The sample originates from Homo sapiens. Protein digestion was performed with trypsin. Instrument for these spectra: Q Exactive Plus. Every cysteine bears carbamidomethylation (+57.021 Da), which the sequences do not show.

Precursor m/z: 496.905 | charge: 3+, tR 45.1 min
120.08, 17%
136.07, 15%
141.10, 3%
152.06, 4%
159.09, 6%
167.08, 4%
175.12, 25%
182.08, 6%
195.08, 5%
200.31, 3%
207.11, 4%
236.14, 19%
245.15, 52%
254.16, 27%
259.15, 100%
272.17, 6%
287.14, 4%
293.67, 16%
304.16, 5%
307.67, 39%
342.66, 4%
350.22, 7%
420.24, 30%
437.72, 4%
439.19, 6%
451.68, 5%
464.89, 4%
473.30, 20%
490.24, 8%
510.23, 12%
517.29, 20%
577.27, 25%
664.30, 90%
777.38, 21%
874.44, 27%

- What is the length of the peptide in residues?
  Residues: 12.

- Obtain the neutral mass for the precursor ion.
  1487.693 Da [(m/z − 1.00728) × 3].

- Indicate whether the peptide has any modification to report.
  Yes. Modification(s): phosphorylation on S4.

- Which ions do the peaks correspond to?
  175.12 = y(1) | 304.16 = y(2) | 490.24 = y(3) | 577.27 = y(4) | 664.30 = y(5) | 777.38 = y(6) | 874.44 = y(7) | 437.72 = y(7)++ | 254.16 = b(2) | 287.14 = y(2)-NH3 | 420.24 = b(4)-H3PO4 | 517.29 = b(5)-H3PO4 | 259.15 = b(5)-H3PO4++ | 307.67 = b(6)-H3PO4++ | 159.09 = W immonium

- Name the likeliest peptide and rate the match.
    RPPS(+79.97)PPLSSWER [very high, 99%]

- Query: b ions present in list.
  b2.

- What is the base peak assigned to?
  The peak at m/z 259.15 is the ion b(5)-H3PO4++, which here means the first 5 residues (RPPSP), charge 2+ after loss of phosphoric acid.

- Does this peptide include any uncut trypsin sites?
  Zero missed sites.

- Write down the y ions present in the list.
  y1, y2, y3, y4, y5, y6 and y7.